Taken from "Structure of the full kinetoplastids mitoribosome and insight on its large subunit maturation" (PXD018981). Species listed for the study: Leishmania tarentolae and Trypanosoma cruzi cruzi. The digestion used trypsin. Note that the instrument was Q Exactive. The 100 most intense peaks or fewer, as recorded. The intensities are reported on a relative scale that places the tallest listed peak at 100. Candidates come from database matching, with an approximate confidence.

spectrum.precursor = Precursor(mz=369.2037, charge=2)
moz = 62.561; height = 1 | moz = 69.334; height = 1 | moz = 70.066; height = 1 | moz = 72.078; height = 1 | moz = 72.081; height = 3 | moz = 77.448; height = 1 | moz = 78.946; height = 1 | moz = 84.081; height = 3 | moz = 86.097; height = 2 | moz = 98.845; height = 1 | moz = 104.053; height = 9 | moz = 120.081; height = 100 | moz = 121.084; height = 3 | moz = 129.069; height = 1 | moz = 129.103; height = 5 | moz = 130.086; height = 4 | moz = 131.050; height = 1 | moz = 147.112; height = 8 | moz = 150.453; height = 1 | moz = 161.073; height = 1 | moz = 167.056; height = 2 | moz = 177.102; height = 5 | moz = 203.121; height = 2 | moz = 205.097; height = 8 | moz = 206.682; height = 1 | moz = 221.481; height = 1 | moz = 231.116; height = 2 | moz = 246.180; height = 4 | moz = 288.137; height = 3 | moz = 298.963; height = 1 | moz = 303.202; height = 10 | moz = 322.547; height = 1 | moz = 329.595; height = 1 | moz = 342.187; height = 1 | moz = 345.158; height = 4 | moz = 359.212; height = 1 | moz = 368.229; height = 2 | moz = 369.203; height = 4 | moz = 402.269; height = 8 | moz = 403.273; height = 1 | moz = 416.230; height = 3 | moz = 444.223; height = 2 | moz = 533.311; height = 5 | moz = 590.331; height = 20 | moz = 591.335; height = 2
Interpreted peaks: 147.11: y1 | 246.18: y2 | 303.20: y3 | 402.27: y4 | 533.31: y5 | 590.33: y6 | 205.10: b2 | 129.10: y1-18 | 130.09: y1-17 | 177.10: a2 | 369.20: parent(2+) | 203.12: int MV-28 | 231.12: int MV | 288.14: int GMV | 345.16: int GMVG | 72.08: Imm-V | 84.08: Imm-K-17 | 104.05: Imm-M | 120.08: Imm-F | 121.08: Imm-F M+1 | 403.27: y4 M+1 | 591.34: y6 M+1
Proposed peptide: FGMVGVK, 0.99
Mods: none | Calculated monoisotopic mass: 736.3942 Da | Precursor error: -1.8 ppm | Intensity explained: 87% | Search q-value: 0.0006 | Neutral mass: 736.393 Da